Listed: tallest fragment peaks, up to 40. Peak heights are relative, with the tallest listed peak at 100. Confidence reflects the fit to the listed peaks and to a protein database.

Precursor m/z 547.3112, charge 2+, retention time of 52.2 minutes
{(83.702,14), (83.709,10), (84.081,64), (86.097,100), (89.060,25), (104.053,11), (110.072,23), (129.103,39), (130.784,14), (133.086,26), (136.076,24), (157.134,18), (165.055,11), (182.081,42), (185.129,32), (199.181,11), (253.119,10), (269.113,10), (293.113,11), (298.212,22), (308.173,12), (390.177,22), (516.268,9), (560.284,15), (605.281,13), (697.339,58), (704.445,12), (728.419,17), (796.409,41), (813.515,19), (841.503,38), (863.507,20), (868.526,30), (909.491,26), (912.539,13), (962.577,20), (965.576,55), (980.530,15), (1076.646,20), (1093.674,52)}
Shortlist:
#1 LAIVHAVHAY - 99%
Chemical formula: C52H80N14O12
Theoretical neutral mass: 1092.6080 Da
Bonds covered: 8 of 9
Protein: C-X-C chemokine receptor type 5 (CXCR5, P32302)
Location: 149-158
Observed mass: 1092.608 Da
Marked peaks: 182.081 [y1 +Y], 253.119 [y2 +A], 390.177 [y3 +H], 560.284 [y5 +AV], 697.339 [y6 +H], 796.409 [y7 +V], 909.491 [y8 +I], 980.530 [y9 +A], 185.129 [b2 +LA], 298.212 [b3 +I], 704.445 [b7], 841.503 [b8 +H], 912.539 [b9 +A], 157.134 [a2], 308.173 [int(VHA)], 86.097 [immonium L/I], 110.072 [immonium H], 136.076 [immonium Y]

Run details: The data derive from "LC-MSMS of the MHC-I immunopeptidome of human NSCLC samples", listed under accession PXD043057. The sample was taken from Homo sapiens. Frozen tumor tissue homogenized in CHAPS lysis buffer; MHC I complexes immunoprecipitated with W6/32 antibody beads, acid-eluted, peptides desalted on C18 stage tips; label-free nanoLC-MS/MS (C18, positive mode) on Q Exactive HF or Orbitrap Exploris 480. Experimental condition: material: lung tumor tissue; clinical group: non-small cell lung carcinoma; extract: MHC class I immunoprecipitation (W6/32), eluted peptides. The peptides were analyzed without enzymatic digestion.